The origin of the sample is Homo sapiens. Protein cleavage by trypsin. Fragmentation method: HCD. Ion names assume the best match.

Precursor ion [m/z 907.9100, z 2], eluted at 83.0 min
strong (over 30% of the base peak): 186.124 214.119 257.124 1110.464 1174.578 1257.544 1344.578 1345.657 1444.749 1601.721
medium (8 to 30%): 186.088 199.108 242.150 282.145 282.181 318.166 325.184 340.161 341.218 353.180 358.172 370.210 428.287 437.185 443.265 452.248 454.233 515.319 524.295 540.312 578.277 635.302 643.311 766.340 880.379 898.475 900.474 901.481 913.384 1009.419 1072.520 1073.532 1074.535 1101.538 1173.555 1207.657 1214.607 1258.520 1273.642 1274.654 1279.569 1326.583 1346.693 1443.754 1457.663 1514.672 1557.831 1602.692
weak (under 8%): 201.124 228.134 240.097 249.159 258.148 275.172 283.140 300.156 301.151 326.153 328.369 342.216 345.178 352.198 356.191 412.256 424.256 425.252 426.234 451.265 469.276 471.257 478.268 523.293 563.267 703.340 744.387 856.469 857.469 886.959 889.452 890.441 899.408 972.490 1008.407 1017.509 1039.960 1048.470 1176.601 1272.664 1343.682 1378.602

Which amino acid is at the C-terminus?
The residue is lysine (K).

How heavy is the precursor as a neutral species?
1813.805 Da [(m/z − 1.00728) × 2].

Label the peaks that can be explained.
y12+	1344.58
a2+	186.12
y10+	1110.46
y11+	1257.54
y15+	1601.72
b2+	214.12
y8+	880.38
y6+	635.30
y9+	1009.42
b4+	358.17
b4-H2O+	340.16
y14+	1514.67
a5+	443.27
y12-H2O+	1326.58
y7+	766.34
y13+	1457.66
b5-NH3+	454.23
y5+	578.28
y2-NH3+	258.15
b5+	471.26
b3-H2O+	283.14
int(SGIS)	345.18
b3+	301.15
precursor-NH3++	899.41
y2+	275.17

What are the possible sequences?
NVSGISFTENMGSSQ[Deamidated]QK, probability 85% or NVSGISFTENMGSSQQ[Deamidated]K, probability 15%

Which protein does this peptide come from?
E3 SUMO-protein ligase RanBP2 (RANBP2, P49792), residues 1105 to 1121.

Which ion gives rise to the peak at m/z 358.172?
The m/z 358.172 peak is b4+, meaning the first 4 residues (NVSG), charge 1+.